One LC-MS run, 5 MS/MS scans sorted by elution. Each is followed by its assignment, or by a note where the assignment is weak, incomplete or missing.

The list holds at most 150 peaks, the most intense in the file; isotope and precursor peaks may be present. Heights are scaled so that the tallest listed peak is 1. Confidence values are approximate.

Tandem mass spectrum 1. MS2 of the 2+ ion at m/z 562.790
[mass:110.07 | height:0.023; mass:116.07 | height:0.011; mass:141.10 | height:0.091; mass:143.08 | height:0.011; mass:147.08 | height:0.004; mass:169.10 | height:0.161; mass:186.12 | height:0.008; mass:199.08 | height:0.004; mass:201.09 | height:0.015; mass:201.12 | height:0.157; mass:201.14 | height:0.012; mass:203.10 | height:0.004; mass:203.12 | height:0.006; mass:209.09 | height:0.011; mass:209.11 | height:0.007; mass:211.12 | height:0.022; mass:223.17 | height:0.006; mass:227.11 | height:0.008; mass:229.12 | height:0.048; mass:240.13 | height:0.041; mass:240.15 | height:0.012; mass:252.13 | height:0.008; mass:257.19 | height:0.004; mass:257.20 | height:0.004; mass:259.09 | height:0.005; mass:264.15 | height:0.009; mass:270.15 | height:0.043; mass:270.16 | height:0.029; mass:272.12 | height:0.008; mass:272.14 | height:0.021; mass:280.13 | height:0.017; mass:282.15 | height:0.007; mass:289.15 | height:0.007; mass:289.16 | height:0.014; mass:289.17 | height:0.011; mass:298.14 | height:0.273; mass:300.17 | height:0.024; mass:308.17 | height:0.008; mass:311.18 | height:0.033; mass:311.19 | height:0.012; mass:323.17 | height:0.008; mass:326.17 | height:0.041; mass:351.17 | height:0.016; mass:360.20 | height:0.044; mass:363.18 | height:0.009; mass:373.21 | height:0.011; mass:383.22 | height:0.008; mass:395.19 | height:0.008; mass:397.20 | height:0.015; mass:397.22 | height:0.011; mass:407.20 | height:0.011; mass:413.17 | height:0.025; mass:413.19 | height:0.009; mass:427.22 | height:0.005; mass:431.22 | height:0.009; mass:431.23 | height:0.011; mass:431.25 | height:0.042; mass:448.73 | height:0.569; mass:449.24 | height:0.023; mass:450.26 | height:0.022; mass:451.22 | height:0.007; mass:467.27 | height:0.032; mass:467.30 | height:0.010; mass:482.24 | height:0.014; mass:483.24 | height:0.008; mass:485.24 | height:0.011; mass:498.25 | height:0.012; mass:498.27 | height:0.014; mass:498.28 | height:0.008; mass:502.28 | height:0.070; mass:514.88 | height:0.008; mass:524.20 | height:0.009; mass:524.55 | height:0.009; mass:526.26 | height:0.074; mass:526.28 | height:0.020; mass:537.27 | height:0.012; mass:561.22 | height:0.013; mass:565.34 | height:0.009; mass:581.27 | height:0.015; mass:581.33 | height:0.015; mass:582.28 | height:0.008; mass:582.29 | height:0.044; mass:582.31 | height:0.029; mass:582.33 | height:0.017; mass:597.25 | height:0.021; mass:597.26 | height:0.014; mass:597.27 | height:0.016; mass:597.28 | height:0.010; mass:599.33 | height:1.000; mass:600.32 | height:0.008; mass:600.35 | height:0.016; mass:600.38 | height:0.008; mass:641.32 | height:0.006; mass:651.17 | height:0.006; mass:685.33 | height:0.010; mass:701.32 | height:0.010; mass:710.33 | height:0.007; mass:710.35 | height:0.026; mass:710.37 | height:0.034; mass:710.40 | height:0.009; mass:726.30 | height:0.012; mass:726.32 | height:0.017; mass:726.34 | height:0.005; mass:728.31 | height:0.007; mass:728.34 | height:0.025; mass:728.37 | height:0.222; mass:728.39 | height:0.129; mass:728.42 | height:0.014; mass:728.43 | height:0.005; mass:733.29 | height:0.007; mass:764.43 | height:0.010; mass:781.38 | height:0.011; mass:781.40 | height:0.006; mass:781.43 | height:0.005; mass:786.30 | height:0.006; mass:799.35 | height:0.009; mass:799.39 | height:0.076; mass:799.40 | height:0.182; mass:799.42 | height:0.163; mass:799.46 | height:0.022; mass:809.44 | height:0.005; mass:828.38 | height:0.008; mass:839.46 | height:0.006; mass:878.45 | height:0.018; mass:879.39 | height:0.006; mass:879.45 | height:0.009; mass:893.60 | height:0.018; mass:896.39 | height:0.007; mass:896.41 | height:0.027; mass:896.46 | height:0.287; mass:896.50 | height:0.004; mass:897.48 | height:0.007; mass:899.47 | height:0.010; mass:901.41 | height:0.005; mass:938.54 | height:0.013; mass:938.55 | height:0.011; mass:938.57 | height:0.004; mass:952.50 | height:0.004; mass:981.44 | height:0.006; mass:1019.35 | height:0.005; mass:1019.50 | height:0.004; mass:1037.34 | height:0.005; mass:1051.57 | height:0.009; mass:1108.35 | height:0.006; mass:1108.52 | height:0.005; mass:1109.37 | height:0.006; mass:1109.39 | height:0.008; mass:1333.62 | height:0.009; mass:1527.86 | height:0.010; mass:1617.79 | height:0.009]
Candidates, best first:
- DLPAEPAAARGG [99%]
Modifications: none | Species: Homo sapiens
Annotation: 141.10: int. PA-CO; 143.08: int. AA; 169.10: int. PA; 201.09: int. AE; 201.12: a2; 229.12: b2; 240.13: int. PAA; 272.14: y3-NH3; 289.16: y3; 300.17: y7²⁺; 308.17: b3-H2O; 326.17: b3; 360.20: y4; 397.20: b4; 431.23: y5; 448.73: y10²⁺; 449.24: y10²⁺ isotope; 467.27: int. PAAAR; 485.24: y6-NH3; 498.25: a5; 502.28: y6; 526.26: b5; 537.27: int. PAEPAA; 582.29: y7-NH3; 599.33: y7; 710.37: y8-H2O; 728.37: y8; 781.38: y9-H2O; 799.40: y9; 878.45: y10-H2O; 879.45: y10-H2O isotope; 896.46: y10

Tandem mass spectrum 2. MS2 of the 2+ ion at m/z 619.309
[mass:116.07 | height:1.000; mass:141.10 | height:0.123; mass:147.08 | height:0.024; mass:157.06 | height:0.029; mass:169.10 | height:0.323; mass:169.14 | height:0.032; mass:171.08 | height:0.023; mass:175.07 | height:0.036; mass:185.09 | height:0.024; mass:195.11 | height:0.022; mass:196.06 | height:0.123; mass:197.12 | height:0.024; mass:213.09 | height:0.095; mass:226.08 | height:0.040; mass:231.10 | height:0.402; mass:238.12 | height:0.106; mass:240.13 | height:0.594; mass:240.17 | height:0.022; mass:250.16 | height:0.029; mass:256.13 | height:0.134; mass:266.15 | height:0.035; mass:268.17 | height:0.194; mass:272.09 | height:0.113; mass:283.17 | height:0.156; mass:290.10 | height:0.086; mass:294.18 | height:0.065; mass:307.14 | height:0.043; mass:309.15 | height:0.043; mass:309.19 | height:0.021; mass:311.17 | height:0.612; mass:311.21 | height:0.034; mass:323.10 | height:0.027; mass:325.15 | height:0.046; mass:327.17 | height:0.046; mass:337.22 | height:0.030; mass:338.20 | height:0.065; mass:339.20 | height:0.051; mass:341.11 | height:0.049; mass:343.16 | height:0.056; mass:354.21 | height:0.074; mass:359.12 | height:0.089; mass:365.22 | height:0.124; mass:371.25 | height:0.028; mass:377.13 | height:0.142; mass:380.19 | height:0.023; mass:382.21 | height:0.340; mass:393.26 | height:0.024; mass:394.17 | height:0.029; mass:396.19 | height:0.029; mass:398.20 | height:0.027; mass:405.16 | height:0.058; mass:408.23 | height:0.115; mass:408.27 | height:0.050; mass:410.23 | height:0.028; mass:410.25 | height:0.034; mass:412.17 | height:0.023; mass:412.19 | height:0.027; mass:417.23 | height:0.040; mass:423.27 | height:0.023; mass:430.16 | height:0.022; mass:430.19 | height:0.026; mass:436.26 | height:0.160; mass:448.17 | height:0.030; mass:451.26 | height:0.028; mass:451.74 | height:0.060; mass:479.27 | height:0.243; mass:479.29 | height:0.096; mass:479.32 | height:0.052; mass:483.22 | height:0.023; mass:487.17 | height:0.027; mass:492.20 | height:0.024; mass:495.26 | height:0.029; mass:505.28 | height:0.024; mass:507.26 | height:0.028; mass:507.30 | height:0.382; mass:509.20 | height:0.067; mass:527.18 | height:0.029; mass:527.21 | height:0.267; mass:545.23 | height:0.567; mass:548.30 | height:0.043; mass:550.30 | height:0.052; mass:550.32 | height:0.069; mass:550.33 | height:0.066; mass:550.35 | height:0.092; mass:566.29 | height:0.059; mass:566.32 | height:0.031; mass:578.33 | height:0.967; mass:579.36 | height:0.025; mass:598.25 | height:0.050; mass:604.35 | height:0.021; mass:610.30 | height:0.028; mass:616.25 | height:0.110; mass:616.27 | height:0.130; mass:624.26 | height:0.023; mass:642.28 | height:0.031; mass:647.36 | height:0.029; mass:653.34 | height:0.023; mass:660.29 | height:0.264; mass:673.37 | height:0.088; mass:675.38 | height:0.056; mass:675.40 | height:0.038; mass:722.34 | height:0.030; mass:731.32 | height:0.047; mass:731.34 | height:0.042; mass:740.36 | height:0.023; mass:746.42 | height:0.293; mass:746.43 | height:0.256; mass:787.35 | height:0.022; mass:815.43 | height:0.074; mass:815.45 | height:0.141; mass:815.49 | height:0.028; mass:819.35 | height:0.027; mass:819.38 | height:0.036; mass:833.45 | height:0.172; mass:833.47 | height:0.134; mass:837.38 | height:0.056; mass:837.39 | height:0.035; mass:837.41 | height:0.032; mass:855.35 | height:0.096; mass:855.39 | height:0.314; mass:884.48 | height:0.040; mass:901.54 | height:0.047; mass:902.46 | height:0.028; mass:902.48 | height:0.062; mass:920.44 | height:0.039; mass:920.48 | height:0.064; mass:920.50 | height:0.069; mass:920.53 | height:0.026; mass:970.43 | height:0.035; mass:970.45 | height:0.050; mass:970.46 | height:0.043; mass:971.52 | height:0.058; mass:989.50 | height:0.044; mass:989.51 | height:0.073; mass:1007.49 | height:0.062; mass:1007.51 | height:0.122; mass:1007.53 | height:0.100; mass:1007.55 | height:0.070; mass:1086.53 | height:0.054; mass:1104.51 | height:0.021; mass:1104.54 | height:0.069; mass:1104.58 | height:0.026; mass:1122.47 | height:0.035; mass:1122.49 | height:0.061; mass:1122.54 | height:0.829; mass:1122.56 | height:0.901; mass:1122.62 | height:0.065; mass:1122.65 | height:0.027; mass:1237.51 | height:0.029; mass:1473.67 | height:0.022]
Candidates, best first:
- APVPAAAPASSSDP [98%]
Modifications: none | Species: Homo sapiens
Annotation: 116.07: y1; 141.10: a2; 157.06: int. SS-H2O; 169.10: b2; 175.07: int. SS; 213.09: y2-H2O; 231.10: y2; 238.12: int. PAS-H2O; 240.13: int. PAA; 240.17: a3; 256.13: int. PAS; 268.17: b3; 290.10: int. SSD; 294.18: int. PVP; 311.17: int. PAAA; 327.17: int. APAS; 339.20: int. VPAA; 343.16: int. PASS; 365.22: b4; 377.13: int. SSSD; 405.16: y4; 408.23: int. PAAAP; 436.26: b5; 479.27: int. PAAAPA; 492.20: y5; 507.30: b6; 545.23: y6-H2O; 550.33: a7; 578.33: b7; 610.30: p-H2O²⁺; 642.28: y7-H2O; 660.29: y7; 675.38: b8; 731.32: y8; 746.42: b9; 815.43: b10-H2O; 833.45: b10; 855.39: y10-H2O; 902.48: b11-H2O; 920.48: b11; 970.45: y11; 989.50: b12-H2O; 1007.51: b12; 1104.54: b13-H2O; 1122.54: b13

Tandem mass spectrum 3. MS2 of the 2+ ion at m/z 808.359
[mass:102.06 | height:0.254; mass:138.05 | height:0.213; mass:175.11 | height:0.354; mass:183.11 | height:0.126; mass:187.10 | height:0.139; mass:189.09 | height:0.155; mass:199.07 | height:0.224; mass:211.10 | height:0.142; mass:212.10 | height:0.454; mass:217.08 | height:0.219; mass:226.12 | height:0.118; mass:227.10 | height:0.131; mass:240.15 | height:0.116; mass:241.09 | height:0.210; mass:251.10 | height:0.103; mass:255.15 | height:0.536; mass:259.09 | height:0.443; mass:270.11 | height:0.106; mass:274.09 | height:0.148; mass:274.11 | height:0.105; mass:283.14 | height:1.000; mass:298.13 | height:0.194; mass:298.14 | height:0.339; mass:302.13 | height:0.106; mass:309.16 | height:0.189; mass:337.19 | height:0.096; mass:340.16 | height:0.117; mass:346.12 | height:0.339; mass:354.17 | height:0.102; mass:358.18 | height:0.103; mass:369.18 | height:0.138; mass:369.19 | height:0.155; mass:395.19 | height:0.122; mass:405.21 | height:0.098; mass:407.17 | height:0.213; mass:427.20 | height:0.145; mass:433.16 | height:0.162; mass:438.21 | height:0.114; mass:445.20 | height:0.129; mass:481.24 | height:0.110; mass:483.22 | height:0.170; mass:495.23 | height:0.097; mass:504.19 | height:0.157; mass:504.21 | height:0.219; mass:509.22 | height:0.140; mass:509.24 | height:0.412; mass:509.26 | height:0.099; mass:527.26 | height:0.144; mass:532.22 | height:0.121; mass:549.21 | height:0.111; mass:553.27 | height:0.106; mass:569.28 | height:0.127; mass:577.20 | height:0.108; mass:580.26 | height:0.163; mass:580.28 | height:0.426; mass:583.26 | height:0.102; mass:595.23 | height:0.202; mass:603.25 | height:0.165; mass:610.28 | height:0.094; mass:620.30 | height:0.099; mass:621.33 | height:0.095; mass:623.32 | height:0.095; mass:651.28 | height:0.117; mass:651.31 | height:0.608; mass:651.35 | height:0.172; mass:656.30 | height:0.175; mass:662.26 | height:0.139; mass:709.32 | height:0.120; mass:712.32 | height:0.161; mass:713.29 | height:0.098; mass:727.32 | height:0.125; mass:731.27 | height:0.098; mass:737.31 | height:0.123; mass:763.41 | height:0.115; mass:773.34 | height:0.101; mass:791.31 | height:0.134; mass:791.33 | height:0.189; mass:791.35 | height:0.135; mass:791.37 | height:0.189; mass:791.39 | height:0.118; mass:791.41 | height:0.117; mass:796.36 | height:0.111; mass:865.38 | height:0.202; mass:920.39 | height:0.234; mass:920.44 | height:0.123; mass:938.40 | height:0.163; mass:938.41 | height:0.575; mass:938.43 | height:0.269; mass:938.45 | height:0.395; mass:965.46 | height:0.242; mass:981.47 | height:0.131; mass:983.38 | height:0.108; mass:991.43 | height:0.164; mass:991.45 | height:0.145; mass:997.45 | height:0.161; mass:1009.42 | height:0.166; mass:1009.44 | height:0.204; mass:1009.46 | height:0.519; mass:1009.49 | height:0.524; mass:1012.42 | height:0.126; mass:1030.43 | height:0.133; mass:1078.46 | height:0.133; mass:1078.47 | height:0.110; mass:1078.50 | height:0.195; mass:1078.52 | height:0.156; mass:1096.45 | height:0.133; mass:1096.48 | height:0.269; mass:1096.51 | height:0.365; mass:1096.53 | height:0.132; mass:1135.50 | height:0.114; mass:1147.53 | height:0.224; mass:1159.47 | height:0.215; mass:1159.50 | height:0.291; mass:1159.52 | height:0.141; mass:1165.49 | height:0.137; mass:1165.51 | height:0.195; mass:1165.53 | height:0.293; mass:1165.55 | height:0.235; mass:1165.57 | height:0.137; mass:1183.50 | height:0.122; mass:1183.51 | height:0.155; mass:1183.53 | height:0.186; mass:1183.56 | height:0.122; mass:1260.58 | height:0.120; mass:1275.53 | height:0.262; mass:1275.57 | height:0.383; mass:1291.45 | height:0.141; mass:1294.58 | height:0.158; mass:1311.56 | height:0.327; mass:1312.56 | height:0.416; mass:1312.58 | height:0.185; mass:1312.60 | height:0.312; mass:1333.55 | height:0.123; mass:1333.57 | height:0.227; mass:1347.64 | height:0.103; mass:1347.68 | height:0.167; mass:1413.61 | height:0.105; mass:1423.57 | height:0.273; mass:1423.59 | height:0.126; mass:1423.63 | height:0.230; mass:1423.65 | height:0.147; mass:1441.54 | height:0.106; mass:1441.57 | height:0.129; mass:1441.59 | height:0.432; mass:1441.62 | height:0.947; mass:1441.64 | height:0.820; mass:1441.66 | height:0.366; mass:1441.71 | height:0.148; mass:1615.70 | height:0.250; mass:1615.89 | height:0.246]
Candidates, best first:
- GPGAPEAAGTEASSEEVG [98%]
Modifications: none | Species: Homo sapiens
Annotation: 175.11: y2; 212.10: b3; 226.12: int. PGA; 255.15: a4; 283.14: b4; 298.14: int. APE; 346.12: int. SEE; 369.18: int. APEA; 509.24: b6; 580.28: b7; 651.31: b8; 791.37: b10-H2O; 938.41: b11; 991.45: b12-H2O; 1009.46: b12; 1078.47: b13-H2O; 1096.48: b13; 1165.51: b14-H2O; 1183.51: b14; 1312.56: b15; 1333.57: y14; 1413.61: a16; 1423.59: b16-H2O; 1441.62: b16; 1615.70: p

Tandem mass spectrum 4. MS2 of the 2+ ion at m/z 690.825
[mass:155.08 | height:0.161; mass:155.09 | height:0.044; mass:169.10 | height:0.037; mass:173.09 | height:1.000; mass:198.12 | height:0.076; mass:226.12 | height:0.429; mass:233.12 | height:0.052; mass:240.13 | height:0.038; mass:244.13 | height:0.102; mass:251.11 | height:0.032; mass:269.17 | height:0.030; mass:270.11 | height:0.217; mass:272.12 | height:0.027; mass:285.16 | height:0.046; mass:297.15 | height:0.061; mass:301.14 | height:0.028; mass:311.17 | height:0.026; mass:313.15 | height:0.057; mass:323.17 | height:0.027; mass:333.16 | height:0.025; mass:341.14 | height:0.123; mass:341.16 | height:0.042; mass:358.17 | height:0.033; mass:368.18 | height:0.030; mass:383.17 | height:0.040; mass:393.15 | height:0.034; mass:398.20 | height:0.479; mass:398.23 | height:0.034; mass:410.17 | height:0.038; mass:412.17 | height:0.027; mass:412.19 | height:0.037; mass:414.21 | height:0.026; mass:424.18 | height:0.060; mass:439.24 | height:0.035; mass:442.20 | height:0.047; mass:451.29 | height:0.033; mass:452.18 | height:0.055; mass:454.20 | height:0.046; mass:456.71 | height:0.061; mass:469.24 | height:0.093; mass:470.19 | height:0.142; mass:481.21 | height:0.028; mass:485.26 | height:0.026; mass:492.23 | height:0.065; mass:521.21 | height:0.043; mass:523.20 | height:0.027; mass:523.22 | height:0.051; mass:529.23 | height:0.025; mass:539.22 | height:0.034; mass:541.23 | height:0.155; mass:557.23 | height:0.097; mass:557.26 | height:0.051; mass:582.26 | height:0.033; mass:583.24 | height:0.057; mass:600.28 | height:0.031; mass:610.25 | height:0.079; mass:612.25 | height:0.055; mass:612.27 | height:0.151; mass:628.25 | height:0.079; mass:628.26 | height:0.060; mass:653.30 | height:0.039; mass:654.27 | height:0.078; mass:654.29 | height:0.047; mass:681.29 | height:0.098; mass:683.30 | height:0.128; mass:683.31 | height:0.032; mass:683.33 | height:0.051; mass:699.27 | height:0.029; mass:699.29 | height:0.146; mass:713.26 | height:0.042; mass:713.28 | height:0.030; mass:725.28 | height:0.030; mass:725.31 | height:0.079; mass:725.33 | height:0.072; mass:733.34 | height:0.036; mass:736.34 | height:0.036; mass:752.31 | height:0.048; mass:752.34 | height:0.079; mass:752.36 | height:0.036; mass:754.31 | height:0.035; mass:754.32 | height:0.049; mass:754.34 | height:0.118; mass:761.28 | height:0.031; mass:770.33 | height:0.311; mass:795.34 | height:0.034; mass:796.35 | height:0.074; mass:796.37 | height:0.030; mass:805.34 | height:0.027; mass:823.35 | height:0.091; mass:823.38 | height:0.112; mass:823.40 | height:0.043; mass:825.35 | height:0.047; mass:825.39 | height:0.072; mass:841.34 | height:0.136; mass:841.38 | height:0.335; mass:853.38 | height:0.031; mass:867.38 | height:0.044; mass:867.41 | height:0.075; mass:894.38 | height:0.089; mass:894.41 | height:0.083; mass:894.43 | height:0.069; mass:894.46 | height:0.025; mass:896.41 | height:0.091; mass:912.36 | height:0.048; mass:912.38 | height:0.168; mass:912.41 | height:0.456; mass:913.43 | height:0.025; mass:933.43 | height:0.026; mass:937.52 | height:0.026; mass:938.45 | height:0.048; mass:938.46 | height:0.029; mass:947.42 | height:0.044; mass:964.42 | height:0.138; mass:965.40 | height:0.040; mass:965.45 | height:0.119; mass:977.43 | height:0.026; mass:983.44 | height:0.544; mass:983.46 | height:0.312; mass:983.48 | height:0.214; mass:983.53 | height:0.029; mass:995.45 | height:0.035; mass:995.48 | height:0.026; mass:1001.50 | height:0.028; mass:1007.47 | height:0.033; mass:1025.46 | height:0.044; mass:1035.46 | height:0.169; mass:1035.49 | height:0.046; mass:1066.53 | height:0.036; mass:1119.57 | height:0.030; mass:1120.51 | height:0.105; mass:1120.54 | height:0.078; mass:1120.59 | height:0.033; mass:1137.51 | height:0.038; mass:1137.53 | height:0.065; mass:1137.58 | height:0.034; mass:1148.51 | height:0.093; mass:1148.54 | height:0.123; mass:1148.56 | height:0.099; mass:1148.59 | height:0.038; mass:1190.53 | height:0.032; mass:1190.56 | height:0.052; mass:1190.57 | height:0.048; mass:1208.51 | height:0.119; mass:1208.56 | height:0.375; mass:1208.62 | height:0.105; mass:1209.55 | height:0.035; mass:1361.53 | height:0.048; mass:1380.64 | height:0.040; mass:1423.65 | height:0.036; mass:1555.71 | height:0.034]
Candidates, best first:
- APGDKGESGPSGPAGP [80%]
- APGDKGESGPSPGAGP [20%]
The peaks leave doubt about the order of one residue pair.
Annotation for the leading candidate: 155.08: y2-H2O; 169.10: b2; 173.09: y2; 198.12: a3; 226.12: b3; 244.13: y3; 270.11: int. PGD; 313.15: a4; 323.17: y4-H2O; 341.14: b4; 358.17: int. GDKG; 398.20: y5; 469.24: b5; 492.23: b11²⁺; 725.31: b8-NH3; 894.41: y11-H2O; 896.41: b10; 912.41: y11; 965.45: b11-H2O; 983.44: b11; 1120.51: b13-NH3; 1137.51: b13; 1190.56: b14-H2O; 1208.56: b14; 1380.64: p

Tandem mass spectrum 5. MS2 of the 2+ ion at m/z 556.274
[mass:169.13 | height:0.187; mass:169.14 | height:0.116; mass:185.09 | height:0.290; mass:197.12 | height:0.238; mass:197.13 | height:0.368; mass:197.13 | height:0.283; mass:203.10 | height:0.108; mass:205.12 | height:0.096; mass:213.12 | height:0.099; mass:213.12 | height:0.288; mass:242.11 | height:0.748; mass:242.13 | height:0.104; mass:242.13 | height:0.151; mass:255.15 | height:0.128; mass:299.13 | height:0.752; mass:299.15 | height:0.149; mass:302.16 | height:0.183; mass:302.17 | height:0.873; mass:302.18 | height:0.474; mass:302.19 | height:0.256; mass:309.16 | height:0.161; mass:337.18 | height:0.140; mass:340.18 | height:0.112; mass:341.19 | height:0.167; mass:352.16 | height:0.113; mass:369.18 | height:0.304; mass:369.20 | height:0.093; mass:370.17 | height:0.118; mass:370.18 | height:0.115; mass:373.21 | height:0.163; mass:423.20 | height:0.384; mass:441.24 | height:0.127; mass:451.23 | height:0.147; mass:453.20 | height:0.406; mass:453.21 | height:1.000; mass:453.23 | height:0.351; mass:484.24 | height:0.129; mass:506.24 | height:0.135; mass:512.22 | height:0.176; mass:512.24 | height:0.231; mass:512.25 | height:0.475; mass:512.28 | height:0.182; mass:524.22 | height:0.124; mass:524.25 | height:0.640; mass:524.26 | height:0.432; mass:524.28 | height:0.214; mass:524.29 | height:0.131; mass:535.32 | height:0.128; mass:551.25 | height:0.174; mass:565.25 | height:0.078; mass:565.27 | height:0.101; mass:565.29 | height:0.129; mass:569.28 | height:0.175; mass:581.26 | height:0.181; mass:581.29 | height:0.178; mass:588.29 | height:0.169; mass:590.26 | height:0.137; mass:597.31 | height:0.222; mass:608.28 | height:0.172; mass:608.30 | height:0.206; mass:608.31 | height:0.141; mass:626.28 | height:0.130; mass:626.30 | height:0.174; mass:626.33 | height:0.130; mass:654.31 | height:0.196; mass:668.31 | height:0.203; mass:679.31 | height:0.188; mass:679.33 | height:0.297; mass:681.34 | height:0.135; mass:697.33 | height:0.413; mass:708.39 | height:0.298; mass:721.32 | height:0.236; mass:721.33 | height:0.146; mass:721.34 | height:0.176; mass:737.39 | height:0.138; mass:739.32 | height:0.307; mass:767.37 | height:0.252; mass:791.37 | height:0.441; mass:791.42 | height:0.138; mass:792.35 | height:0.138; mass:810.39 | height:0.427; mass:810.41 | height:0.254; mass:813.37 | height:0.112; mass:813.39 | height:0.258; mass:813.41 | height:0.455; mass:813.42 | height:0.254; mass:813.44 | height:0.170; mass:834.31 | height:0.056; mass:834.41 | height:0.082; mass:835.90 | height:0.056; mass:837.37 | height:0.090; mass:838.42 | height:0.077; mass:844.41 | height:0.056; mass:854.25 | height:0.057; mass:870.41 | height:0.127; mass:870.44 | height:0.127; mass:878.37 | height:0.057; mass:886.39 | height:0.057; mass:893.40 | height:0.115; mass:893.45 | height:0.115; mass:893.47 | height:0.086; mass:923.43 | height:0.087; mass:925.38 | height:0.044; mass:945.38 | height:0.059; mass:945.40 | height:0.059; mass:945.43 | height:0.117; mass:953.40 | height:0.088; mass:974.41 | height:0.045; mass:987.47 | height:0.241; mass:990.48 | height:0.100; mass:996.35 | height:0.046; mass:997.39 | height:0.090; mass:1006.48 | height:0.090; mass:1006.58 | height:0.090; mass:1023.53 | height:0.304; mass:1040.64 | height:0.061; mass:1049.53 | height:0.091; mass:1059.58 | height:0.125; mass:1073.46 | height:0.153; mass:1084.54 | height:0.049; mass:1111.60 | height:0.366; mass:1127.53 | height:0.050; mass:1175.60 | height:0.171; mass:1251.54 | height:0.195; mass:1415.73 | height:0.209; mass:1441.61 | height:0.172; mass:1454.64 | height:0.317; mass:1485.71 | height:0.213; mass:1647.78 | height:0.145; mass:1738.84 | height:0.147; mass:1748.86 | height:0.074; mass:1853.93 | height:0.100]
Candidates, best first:
- (ac)-AAGGPGAGSAAPVS [99%]
Modifications: acetylation on the N-terminus | Species: Homo sapiens
Annotation: 185.09: b2; 205.12: y2; 242.11: b3; 299.13: b4; 302.17: y3; 370.17: int. PGAGS; 373.21: y4; 453.21: b6; 506.24: b7-H2O; 524.25: b7; 581.26: b8; 588.29: y7; 721.32: b10-H2O; 739.32: b10; 792.35: b11-H2O; 810.39: b11; 813.41: y10; 870.44: y11; 1006.48: b13

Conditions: Derived from Homo sapiens. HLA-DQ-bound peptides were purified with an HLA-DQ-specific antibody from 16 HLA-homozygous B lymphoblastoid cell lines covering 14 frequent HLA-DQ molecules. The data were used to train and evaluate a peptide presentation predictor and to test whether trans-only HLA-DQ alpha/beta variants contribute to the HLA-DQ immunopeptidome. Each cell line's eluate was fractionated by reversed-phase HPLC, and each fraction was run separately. Digestion enzyme: none used. Spectra were acquired on TripleTOF 5600.